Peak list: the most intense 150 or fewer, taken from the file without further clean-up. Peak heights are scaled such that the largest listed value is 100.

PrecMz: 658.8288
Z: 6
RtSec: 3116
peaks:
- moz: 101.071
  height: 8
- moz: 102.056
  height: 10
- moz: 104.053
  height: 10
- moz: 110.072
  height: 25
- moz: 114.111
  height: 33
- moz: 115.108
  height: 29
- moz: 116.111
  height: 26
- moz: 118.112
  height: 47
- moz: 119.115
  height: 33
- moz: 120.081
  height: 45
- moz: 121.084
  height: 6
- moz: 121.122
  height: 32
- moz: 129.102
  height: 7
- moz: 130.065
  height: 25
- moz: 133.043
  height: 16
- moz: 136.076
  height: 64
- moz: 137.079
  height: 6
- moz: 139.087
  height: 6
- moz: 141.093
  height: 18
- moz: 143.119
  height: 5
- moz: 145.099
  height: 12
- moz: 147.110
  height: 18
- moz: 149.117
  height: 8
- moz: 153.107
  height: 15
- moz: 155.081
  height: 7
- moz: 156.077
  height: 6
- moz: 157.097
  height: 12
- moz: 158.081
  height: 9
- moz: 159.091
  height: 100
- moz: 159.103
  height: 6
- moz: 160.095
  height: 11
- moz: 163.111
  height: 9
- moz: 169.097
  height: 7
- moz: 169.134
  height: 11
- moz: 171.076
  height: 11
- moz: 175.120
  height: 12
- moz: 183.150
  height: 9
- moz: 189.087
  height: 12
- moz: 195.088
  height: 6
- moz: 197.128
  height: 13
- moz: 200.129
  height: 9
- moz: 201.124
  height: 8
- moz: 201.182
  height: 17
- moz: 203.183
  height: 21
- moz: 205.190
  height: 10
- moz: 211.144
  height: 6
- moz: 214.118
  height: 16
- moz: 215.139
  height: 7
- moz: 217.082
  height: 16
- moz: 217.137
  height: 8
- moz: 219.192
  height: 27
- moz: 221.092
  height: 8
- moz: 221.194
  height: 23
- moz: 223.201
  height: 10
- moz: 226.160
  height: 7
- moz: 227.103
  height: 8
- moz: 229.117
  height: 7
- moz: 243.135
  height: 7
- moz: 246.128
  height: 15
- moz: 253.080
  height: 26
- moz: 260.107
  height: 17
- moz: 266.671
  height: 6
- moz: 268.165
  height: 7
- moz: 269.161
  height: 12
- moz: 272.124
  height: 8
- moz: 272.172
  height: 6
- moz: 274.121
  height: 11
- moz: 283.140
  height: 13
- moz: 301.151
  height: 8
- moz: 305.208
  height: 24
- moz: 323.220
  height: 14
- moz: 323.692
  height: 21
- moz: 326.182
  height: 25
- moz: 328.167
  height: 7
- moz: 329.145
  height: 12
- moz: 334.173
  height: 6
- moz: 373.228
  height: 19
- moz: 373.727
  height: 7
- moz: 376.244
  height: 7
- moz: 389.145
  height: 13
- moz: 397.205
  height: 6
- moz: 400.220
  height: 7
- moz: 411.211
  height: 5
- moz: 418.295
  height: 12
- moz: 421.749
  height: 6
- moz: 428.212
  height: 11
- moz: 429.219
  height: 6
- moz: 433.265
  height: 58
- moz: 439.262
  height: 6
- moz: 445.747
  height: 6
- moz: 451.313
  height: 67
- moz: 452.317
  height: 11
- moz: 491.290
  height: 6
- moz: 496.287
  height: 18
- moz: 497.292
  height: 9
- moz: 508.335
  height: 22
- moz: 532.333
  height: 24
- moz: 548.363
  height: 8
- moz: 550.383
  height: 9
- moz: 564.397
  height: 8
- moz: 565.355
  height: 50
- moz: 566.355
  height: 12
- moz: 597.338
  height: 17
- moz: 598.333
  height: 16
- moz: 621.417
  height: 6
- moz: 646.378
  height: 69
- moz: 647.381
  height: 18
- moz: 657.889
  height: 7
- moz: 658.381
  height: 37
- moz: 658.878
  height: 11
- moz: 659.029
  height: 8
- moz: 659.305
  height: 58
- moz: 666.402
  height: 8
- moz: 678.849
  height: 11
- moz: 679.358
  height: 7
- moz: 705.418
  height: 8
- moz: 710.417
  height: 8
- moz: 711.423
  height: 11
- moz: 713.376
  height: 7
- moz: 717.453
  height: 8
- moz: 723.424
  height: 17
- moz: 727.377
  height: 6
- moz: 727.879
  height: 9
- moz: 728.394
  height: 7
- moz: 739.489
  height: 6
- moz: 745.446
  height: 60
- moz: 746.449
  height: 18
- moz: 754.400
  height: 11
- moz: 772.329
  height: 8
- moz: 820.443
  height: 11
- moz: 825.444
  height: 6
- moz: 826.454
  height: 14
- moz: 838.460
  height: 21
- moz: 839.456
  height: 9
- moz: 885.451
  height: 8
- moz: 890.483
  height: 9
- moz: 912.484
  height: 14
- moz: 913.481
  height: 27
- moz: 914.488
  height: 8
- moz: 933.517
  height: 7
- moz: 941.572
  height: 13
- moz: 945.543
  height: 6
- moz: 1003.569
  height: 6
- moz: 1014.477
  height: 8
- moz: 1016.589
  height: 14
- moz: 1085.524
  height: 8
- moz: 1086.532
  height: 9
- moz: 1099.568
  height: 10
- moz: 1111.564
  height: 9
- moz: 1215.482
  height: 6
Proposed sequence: [iTRAQ8plex]-QVNVPVMTNNDC[Carbamidomethyl]DSVYGIVGDGVVC[Carbamidomethyl]IDGTGGK[iTRAQ8plex] 90%
Modified residues: an iTRAQ 8-plex tag on the N-terminus, carbamidomethylation on C12, carbamidomethylation on C25 and an iTRAQ 8-plex tag on K32
Share of listed intensity explained: 39%
Backbone bonds with an ion: 12 of 31
From protein: chymotrypsin (chymotrypsin A, O18487)
Protein positions: 185-216
Taxon: Penaeus vannamei
Order not fixed by the main ion series: P5-V6, M7-V24, C25-I26
Ion assignments: 646.378 (b3), 451.313 (y1), 136.076 (imm. Y), 745.446 (b4), 433.265 (b1), 565.355 (y3), 118.112 (tag reporter), 119.115 (tag reporter), 114.111 (tag reporter), 121.122 (tag reporter), 115.108 (tag reporter), 116.111 (tag reporter), 532.333 (b2), 305.208 (cleaved tag), 508.335 (y2), 838.460 (y6), 647.381 (b3 M+1), 746.449 (b4 M+1), 723.424 (y5), 133.043 (imm. C(cam)), 389.145 (internal C[Carbamidomethyl]ID), 941.572 (b6), 329.145 (internal VGDG), 566.355 (y3 M+1), 820.443 (y6-18), 452.317 (y1 M+1), 104.053 (imm. M), 839.456 (y6 M+1), 1111.564 (y8), 666.402 (y4), 101.071 (imm. Q), 705.418 (y5-18), 717.453 (a4), 933.517 (y7-18), 226.160 (y1^2), 328.167 (internal PVM), 334.173 (internal YGI), 137.079 (imm. Y M+1), 411.211 (y6-17^2)

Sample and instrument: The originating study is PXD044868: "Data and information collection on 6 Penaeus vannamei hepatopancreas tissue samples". Source organism: Penaeus vannamei. The digestion used trypsin. The mass spectrometer was Q Exactive HF.